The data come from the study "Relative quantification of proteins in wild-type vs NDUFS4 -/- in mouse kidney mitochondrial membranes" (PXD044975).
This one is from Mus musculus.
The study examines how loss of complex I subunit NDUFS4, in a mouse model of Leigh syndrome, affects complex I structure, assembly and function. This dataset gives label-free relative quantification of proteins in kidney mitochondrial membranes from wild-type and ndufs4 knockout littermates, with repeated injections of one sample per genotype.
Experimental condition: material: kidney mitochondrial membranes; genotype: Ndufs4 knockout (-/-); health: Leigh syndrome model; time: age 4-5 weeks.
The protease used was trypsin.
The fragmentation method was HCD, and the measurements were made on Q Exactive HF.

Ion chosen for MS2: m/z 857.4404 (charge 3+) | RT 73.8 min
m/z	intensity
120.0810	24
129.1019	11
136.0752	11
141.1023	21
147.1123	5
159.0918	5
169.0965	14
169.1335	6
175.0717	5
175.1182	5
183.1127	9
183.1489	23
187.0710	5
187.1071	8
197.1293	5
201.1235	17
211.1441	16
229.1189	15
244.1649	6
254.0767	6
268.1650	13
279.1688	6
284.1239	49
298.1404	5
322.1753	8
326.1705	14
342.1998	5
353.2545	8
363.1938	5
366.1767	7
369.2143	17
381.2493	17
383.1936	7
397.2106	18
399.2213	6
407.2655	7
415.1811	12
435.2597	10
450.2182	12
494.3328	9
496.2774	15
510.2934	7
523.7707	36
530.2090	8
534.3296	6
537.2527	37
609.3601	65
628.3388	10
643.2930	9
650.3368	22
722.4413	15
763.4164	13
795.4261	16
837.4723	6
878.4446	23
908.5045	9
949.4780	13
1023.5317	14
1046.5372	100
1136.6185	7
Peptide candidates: {"LDPLGILDADLDSSVPADIISSTDK": "99%"}
Precursor error: -0.7 ppm; Matched intensity: 79%; From protein: 2-oxoglutarate dehydrogenase complex component E1 (Ogdh, Q60597); Protein's organism: Mus musculus; Neutral mass: 2569.299 Da; Termini: one end was not made by the enzyme; Residues whose order the peaks leave open: L1-D2, L4-G5, D12-V15, S22-D24
Fragment ions: 129.1019 [y1-H2O], 141.1023 [PA-CO internal], 147.1123 [y1], 169.0965 [PA internal], 169.1335 [VP-CO internal], 175.0717 [SS internal], 183.1489 [PL-CO internal], 187.0710 [DA internal], 187.1071 [SV internal], 197.1293 [VP internal], 201.1235 [a2], 211.1441 [PL internal], 229.1189 [b2], 268.1650 [PLG internal], 284.1239 [PAD internal], 326.1705 [b3], 342.1998 [ILD internal], 381.2493 [PLGI internal], 383.1936 [DPLG internal], 397.2106 [PADI internal], 399.2213 [GILD internal], 415.1811 [LDAD internal], 450.2182 [y4], 494.3328 [PLGIL internal], 496.2774 [b5], 510.2934 [PADII internal], 523.7707 [y10++], 537.2527 [y5], 609.3601 [b6], 650.3368 [y6], 722.4413 [b7], 763.4164 [y7], 837.4723 [b8], 878.4446 [y8], 908.5045 [b9], 949.4780 [y9], 1023.5317 [b10], 1046.5372 [y10], 1136.6185 [b11]